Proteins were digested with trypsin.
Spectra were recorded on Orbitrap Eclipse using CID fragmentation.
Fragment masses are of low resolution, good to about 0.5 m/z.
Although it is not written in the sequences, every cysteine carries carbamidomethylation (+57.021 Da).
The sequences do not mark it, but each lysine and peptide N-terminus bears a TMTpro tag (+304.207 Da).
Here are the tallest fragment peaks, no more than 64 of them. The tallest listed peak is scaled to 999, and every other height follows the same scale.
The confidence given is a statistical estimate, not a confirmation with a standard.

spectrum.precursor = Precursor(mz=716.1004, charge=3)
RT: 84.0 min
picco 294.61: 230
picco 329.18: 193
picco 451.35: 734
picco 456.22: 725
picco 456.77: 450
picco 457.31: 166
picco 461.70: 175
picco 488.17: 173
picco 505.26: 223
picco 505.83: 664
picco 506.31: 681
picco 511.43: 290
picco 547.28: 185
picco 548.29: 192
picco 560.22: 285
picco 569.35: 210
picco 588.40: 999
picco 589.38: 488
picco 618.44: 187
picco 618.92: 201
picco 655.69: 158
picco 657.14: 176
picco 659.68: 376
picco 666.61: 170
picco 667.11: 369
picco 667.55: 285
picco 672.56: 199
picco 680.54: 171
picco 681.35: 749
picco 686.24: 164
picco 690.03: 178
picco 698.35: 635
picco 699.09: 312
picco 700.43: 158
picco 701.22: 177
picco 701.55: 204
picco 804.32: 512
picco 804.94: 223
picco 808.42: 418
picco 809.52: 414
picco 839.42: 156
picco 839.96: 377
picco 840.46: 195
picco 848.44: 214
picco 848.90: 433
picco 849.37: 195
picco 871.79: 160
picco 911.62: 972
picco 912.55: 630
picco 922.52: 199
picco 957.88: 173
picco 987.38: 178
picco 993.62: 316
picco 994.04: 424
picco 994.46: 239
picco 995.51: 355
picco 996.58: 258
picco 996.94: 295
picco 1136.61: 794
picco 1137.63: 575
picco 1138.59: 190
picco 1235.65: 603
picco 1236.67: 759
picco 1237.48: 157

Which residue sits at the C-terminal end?
Lysine (K).

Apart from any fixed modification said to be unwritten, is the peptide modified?
Nope.

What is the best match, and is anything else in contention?
TVGFVGGVDVPLIHK (confidence 0.99)

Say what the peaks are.
mz,ion
451.35,y1
461.70,b7++
505.26,b2
505.83,y6++
511.43,b8++
548.29,y13+++
588.40,y2
589.38,y2 isotope
618.44,b10++
667.11,b11++
701.55,y3
808.42,b5
848.90,b14++
911.62,y5
912.55,y5 isotope
922.52,b7
1136.61,b9
1137.63,b9 isotope
1235.65,b10

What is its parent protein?
Nucleoside ABC transporter, periplasmic nucleoside-binding protein (KY5_5018, A0A291QET9), residues 166 to 180.

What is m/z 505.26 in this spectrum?
Identity of m/z 505.26: b2 - the first 2 residues (TV), charge 1+.